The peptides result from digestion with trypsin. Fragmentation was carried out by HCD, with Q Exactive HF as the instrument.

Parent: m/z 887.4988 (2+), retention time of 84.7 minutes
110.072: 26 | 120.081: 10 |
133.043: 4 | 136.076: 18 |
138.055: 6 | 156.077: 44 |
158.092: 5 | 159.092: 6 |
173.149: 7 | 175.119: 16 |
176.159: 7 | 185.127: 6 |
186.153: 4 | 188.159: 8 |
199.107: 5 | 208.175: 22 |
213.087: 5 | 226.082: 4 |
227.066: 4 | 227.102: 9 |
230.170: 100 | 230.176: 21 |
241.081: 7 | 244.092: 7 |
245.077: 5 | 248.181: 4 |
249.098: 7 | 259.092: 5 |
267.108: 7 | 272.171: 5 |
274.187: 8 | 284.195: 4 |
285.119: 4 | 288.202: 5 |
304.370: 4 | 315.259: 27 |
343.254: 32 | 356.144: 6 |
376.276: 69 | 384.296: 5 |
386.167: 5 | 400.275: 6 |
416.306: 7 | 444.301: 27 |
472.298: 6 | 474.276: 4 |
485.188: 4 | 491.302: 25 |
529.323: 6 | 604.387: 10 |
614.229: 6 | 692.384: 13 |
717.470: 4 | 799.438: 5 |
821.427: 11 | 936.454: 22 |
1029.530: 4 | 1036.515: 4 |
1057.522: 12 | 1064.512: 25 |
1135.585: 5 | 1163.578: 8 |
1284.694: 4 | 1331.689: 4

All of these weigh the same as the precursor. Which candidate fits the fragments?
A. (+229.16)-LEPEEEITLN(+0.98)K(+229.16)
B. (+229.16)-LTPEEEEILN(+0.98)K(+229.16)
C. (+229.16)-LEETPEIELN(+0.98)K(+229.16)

The answer is (+229.16)-LTPEEEEILN(+0.98)K(+229.16), option B. Matched b and y ions by option: 6 for A, 8 for B and 6 for C.

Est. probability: 99%
Fragment assignments:
whole tag: 230.170
y1: 376.276
b1: 343.254
b2: 444.301
a1: 315.259
y2: 491.302
b7: 1057.522
y3: 604.387
a2: 416.306
internal PEE: 356.144
internal PEEEE: 614.229
b5: 799.438
a7: 1029.530
internal PEEE: 485.188
y4: 717.470
y2-17: 474.276